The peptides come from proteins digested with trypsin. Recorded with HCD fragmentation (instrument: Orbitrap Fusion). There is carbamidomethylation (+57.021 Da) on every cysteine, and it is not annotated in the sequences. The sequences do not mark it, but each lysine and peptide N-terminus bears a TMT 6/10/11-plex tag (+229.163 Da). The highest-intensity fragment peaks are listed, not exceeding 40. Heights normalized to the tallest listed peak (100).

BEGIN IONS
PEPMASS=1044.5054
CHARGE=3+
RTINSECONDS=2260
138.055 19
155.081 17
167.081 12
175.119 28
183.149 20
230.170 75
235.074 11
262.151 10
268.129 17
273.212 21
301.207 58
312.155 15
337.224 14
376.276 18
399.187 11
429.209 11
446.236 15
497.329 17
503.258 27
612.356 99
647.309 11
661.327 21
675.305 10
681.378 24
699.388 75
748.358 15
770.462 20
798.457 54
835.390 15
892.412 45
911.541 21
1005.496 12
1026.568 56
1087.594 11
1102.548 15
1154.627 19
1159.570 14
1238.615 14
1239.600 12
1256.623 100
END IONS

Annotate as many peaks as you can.
internal PG = 155.081; y1 = 175.119; intact tag = 230.170; internal SM[Oxidation] = 235.074; y2 = 262.151; a1 = 273.212; b1 = 301.207; internal PVD = 312.155; internal PVDS = 399.187; y4-NH3 = 429.209; y4 = 446.236; b3 = 497.329; y5 = 503.258; b4 = 612.356; y7 = 661.327; b5-H2O = 681.378; b5 = 699.388; y8 = 748.358; a6 = 770.462; b6 = 798.457; y9 = 835.390; y10 = 892.412; b7 = 911.541; y11 = 1005.496; b8 = 1026.568; y12 = 1102.548; b9 = 1154.627; y13 = 1159.570; y14-H2O = 1238.615; y14-NH3 = 1239.600; y14 = 1256.623

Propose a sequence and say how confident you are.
{"APVDSVLDQPSTSM[Oxidation]SDPGPLGSSGTGPSSR": "99%"}